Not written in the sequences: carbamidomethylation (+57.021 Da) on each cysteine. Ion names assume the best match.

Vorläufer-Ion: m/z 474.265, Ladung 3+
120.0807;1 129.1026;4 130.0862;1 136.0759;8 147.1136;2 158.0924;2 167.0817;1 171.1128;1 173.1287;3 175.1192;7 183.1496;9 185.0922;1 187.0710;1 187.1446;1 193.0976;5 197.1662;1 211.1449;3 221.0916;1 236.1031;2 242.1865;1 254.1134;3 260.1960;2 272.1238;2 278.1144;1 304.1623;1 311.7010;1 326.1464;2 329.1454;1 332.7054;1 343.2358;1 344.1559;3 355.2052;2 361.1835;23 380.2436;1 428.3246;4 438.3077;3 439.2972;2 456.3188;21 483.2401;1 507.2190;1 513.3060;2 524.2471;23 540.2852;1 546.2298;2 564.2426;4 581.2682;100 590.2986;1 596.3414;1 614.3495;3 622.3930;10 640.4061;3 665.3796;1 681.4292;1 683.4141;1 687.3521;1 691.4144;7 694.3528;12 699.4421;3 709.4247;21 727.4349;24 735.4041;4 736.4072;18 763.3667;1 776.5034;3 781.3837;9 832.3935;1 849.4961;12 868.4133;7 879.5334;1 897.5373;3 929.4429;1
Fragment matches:
y1: 175.1192
y2: 304.1623
y3: 361.1835
y4: 524.2471
y5: 581.2682
y6: 694.3528
y7: 781.3837
y8: 868.4133
y9^2: 483.2401
y11^2: 590.2986
b2: 242.1865
b3: 343.2358
b4: 456.3188
b6: 640.4061
b7: 727.4349
b9: 897.5373
y1-17: 158.0924
y3-17: 344.1559
y4-17: 507.2190
y4-17^2: 254.1134
y5-17: 564.2426
b4-18: 438.3077
b6-18: 622.3930
b6-18^2: 311.7010
b7-18: 709.4247
b9-18: 879.5334
a4: 428.3246
a7: 699.4421
int(PS-18): 167.0817
int(LG): 171.1128
int(IP-28): 183.1496
int(PS): 185.0922
int(GE): 187.0710
int(GY-28): 193.0976
int(IP): 211.1449
int(GY): 221.0916
int(PSS): 272.1238
int(GYG): 278.1144
Y immonium: 136.0759
Best candidate: KLTIPSSLGYGER
Certainty: very strong
Mods: none | Calculated monoisotopic mass: 1419.7722 Da | Share of listed intensity explained: 79% | Bond coverage: 11 of 12 | Measured neutral mass: 1419.773 Da

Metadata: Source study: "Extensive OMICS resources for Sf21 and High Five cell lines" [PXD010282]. Species in the dataset: Spodoptera frugiperda and Trichoplusia ni. The sample: strain: High Five; material: cells; extract: tryptic peptides, high pH reversed-phase prefractionated; method: MaxQuant Andromeda peak list, HCD FTMS. Digestion enzyme: trypsin. These are deconvoluted peaks, so an ion of higher charge, the precursor included, can appear at its 1+ m/z.